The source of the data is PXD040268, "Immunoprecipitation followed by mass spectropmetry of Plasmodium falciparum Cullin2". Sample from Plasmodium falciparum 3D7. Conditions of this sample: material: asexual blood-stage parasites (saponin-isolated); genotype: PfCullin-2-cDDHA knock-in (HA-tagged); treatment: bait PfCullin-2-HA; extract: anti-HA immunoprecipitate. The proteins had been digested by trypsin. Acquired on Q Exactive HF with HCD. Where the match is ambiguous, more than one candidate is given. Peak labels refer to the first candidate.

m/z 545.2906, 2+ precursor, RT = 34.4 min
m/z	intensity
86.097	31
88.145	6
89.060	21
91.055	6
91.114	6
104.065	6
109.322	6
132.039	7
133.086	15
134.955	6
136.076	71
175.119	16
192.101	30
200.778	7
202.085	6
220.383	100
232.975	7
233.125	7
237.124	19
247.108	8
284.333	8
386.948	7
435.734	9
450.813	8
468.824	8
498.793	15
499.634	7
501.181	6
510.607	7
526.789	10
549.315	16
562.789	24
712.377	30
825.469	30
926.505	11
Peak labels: [(175.12, "y1+ +R"), (549.32, "y4+ +NFL"), (712.38, "y5+ +Y"), (825.47, "y6+ +L"), (926.51, "y7+ +T"), (247.11, "b2-H2O+"), (237.12, "a2+"), (86.10, "immonium L/I"), (136.08, "immonium Y")]
Plausible peptides:
1. YTLYNFLR (confident, 99%)
PTMs: none | Precursor error: +1.1 ppm | Intensity explained: 40% | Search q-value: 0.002 | Taxon: Plasmodium falciparum | Stretches of unproven order: N5-L7